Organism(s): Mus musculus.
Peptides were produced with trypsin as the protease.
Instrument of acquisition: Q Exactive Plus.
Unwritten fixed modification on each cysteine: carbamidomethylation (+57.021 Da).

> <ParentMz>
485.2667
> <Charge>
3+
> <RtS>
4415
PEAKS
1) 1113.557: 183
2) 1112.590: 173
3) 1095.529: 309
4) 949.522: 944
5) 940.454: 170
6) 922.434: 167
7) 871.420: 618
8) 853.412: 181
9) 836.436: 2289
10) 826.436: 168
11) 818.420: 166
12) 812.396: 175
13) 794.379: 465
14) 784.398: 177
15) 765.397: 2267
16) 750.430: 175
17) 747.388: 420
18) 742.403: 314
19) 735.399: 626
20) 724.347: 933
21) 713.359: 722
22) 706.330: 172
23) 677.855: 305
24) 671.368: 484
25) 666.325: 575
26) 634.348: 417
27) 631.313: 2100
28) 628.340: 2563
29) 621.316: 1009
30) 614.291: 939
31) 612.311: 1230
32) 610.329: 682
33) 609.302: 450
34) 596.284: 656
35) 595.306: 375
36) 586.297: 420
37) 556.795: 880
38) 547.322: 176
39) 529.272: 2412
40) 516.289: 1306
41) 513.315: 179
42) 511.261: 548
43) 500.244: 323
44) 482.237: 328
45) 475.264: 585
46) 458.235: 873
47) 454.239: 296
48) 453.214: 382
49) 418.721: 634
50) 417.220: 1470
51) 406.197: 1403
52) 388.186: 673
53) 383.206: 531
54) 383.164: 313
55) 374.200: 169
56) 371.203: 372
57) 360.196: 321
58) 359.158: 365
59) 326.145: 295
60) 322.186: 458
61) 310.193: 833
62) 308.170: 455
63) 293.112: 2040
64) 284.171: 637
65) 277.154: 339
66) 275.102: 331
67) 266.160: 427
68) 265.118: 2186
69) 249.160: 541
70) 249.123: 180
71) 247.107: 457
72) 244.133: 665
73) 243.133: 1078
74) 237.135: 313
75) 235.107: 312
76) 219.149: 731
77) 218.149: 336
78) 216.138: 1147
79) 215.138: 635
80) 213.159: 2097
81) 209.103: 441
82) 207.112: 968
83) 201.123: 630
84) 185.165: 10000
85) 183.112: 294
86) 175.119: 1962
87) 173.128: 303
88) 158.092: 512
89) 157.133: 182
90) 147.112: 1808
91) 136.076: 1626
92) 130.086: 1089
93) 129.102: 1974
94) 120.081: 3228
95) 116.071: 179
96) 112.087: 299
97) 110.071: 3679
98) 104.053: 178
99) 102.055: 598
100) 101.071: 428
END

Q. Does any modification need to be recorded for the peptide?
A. Yes, the following: deamidation on Q3.

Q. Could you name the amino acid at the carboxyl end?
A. Lysine, K.

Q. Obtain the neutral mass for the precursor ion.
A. The expression (m/z − 1.00728) × 3 evaluates to 1452.778 Da.

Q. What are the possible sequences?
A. VIQ[Deamidated]YLAHVASSHK (firm, 98%)

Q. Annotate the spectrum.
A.
110.07 → H immonium
129.10 → y1-H2O
130.09 → y1-NH3
136.08 → Y immonium
147.11 → y1
185.17 → a2
209.10 → internal AH
213.16 → b2
215.14 → internal IQ[Deamidated]-CO
237.14 → internal HV
243.13 → internal IQ[Deamidated]
249.16 → internal YL-CO
265.12 → internal Q[Deamidated]Y-CO
266.16 → y2-H2O
277.15 → internal YL
284.17 → y2
293.11 → internal Q[Deamidated]Y
308.17 → internal AHV
322.19 → internal LAH
371.20 → y3
374.20 → y7-H2O^2
383.16 → internal ASSH
383.21 → y7^2
406.20 → internal IQ[Deamidated]Y
418.72 → y8^2
458.24 → y4
475.26 → y9^2
511.26 → y5-H2O
529.27 → y5
556.80 → y10^2
610.33 → y6-H2O
612.31 → y11-H2O^2
621.32 → y11^2
628.34 → y6
671.37 → b6-H2O
677.86 → y12^2
747.39 → y7-H2O
765.40 → y7
818.42 → y8-H2O
826.44 → b7
836.44 → y8
949.52 → y9
1112.59 → y10

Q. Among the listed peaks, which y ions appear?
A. y1, y2, y3, y4, y5, y6, y7, y8, y9, y10, y11 and y12.

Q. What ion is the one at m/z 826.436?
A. The signal at m/z 826.436 corresponds to b7, namely the first 7 residues (VIQYLAH), charge 1+.

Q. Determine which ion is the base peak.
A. At m/z 185.165: a2, corresponding to the first 2 residues (VI), charge 1+, minus CO.

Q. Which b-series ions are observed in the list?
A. b2 and b7.